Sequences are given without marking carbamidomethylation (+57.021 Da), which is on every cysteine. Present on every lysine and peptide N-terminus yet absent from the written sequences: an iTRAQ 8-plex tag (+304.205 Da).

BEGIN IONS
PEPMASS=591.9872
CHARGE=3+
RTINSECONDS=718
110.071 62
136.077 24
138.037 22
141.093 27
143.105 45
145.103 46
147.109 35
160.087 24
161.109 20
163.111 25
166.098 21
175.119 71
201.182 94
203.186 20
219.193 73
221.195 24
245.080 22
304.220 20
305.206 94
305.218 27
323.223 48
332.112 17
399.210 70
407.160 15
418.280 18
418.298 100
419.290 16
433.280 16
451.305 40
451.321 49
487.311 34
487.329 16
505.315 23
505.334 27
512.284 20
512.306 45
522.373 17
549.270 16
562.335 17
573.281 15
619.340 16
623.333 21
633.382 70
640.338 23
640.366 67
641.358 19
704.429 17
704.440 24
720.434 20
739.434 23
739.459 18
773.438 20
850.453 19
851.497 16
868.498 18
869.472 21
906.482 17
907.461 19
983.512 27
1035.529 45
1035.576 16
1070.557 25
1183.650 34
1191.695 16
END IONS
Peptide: LSQASDEVQLSHR
Assignment confidence: possible
Close rivals: ISQASDEVQLSHR [possible]
Mass alone cannot separate the I and L versions.
Observed mass: 1772.940 Da
Peak labels (best match):
y1	175.119
y3	399.210
y4	512.284
y6	739.434
b1	418.298
b2	505.334
b3	633.382
b4	704.429
b6	906.482
b7	1035.529
y5-NH3	623.333
y7-H2O	850.453
b2-H2O	487.311
b5-H2O	773.438
int SDE	332.112
imm. H	110.071

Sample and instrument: The origin of the sample is Arachis hypogaea. Sample details: run type: fraction series; material: shell; extract: high-pH reversed-phase peptide fraction; itraq channels: mixed treatment conditions. The protease used was trypsin. Acquisition instrument: TripleTOF 5600.